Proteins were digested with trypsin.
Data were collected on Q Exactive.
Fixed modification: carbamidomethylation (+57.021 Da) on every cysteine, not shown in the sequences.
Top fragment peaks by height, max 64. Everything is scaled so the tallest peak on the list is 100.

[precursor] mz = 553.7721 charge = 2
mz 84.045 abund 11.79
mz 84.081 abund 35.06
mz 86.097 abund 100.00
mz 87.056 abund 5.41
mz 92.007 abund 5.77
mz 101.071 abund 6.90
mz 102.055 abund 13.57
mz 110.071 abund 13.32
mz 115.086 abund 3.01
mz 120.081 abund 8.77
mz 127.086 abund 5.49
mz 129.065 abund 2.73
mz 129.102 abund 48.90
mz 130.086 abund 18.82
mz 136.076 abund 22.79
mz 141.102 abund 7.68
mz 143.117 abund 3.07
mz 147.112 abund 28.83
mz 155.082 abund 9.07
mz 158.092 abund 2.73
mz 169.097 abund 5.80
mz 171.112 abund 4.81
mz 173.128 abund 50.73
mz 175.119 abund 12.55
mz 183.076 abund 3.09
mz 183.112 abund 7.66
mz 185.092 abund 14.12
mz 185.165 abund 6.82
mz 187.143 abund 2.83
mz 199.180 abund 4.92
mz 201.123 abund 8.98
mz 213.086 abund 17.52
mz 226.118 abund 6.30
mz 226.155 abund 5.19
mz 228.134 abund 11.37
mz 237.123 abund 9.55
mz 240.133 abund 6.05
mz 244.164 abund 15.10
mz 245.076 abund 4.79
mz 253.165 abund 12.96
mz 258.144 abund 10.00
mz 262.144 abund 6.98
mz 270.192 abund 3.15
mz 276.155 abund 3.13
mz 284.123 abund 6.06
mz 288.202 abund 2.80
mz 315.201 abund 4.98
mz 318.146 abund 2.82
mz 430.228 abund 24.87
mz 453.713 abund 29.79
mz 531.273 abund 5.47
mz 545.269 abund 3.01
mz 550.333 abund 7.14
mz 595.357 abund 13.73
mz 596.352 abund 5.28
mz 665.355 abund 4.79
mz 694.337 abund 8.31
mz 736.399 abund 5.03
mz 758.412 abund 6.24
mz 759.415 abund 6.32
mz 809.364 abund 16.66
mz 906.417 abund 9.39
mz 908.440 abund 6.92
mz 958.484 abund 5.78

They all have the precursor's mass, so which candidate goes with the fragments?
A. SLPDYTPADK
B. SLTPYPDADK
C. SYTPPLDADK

A
Series b and y, matched ions: 8 for A, 5 for B and 2 for C.

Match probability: 0.99
Peak identities: 84.081 [imm. K-NH3], 86.097 [imm. L/I], 129.102 [y1-H2O], 130.086 [y1-NH3], 136.076 [imm. Y], 141.102 [int(PA-CO)], 147.112 [y1], 169.097 [int(PA)], 173.128 [a2], 183.112 [b2-H2O], 185.092 [int(PD-CO)], 201.123 [b2], 213.086 [int(PD)], 284.123 [int(PAD)], 430.228 [y4], 453.713 [y8 2+], 531.273 [y5], 694.337 [y6], 809.364 [y7], 906.417 [y8]